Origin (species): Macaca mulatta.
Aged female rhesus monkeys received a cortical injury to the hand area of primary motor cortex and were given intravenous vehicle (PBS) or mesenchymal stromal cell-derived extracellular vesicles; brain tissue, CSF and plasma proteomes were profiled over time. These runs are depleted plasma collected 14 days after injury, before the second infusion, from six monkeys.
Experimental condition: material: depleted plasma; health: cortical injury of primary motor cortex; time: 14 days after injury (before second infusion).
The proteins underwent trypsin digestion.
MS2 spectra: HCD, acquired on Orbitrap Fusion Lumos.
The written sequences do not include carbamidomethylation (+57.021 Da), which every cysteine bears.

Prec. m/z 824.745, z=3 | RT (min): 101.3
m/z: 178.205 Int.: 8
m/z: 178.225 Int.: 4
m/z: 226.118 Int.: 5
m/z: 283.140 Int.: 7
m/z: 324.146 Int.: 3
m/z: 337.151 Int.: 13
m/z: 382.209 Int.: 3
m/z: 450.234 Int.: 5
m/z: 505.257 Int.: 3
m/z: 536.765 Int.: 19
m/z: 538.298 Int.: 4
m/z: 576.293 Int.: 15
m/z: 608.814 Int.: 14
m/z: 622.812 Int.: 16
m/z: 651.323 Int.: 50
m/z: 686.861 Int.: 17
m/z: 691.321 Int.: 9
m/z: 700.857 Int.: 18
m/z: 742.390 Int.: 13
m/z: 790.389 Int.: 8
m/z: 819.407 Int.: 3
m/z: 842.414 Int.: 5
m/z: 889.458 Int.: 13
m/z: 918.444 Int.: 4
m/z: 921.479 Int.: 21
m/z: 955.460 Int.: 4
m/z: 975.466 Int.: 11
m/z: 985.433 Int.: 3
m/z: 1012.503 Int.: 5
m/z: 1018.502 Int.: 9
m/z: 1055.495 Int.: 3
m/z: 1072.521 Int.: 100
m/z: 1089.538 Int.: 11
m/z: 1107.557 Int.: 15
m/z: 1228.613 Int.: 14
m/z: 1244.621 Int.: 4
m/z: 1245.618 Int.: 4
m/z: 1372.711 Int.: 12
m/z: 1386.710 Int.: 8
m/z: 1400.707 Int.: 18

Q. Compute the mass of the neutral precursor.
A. 2471.213 Da. Working: subtract the proton mass 1.00728 from the m/z, then multiply by 3.

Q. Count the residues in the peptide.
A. Residues: 23.

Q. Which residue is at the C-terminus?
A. It is arginine (R).

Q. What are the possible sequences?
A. {"[Gln->pyro-Glu]-QPQLISRDWHGVPGQVDAAMAGR": "99%"}

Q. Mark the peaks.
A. 226.118 [int. PQ]; 283.140 [int. PGQ]; 324.146 [int. WH]; 337.151 [b_3+]; 382.209 [int. VPGQ]; 450.234 [b_4+]; 505.257 [y_5+]; 536.765 [y_11++]; 576.293 [y_6+]; 622.812 [b_10++]; 651.323 [b_11++]; 691.321 [y_7+]; 700.857 [b_12++]; 790.389 [y_8+]; 918.444 [y_9+]; 921.479 [b_8+]; 955.460 [y_18++]; 975.466 [y_10+]; 1055.495 [y_11-NH3+]; 1072.521 [y_11+]; 1089.538 [b_9-H2O+]; 1107.557 [b_9+]; 1228.613 [y_13+]; 1244.621 [b_10+]; 1245.618 [b_10+ isotope]; 1372.711 [a_12+]; 1400.707 [b_12+]

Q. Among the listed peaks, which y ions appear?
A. y5, y6, y7, y8, y9, y10, y11, y13 and y18.

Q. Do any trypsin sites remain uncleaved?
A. The chain stayed uncut after R7, which makes 1.